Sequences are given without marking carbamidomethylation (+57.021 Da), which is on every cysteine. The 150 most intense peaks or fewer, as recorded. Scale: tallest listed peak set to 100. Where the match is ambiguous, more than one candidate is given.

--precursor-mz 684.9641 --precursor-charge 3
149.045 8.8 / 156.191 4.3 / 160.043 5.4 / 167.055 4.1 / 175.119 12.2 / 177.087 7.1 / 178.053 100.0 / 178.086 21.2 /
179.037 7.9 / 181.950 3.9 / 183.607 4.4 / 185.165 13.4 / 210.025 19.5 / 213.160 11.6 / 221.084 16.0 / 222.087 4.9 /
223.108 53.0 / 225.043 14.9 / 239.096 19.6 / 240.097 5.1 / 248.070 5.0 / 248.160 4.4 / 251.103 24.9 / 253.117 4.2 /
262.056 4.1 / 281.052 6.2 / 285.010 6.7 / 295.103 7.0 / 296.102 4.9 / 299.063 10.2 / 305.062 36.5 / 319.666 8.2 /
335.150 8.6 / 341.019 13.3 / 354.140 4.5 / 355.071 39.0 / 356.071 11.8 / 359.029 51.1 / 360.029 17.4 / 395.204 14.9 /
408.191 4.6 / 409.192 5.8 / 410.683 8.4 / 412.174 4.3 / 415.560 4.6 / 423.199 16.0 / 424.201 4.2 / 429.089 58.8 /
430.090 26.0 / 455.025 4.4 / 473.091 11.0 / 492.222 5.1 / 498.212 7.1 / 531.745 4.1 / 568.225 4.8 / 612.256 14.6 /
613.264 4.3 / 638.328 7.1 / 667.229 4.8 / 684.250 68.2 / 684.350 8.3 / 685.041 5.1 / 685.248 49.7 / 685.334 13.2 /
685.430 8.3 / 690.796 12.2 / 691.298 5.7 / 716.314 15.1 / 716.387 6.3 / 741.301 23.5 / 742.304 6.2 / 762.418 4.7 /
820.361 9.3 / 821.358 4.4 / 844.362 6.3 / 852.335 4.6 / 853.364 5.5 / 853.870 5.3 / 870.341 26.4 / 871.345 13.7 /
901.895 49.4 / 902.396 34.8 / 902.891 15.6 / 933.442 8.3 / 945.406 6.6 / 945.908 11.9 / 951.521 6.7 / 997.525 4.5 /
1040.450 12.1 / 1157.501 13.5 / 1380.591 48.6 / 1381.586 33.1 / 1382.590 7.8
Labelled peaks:
175.119 y1+ +R
335.150 y2+ +C
498.212 y3+ +Y
612.256 y4+ +N
741.301 y5+ +E
870.341 y6+ +E
492.222 y7++ +L
1040.450 y8+ +G
1380.591 y11+ +PNE
690.796 y11++
853.364 y14++ +STH
901.895 y15++ +P
945.406 y16++ +S
251.103 b2+ +YS
852.335 y6-H2O+
844.362 y14-H2O++
223.108 a2+
423.199 internal PSTH
424.201 internal PSTH 13C
613.264 y4+ 13C
691.298 y11++ 13C
742.304 y5+ 13C
853.870 y14++ 13C
871.345 y6+ 13C
902.396 y15++ 13C
902.891 y15++ 13C2
945.908 y16++ 13C
1381.586 y11+ 13C
1382.590 y11+ 13C2
What it could be:
1) YSPSTHPNEGLEENYCR, probability 99%
PTMs: only the fixed ones; Elemental formula: C86H125N25O32S; Calculated mass: 2051.8643 Da; Error: +3.0 ppm; Matched intensity: 35%; Backbone bonds with an ion: 12 of 16; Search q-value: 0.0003; Taxon: Mus musculus; Specificity: one end was not made by the enzyme; Residues whose order the peaks leave open: S4-H6, P7-E9

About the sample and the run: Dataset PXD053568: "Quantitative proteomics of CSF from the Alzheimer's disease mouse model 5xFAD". The sample analysed here came from Mus musculus. Sample details: material: cerebrospinal fluid. The digest was prepared with trypsin. Fragment spectra were generated by HCD and measured on Q Exactive HF.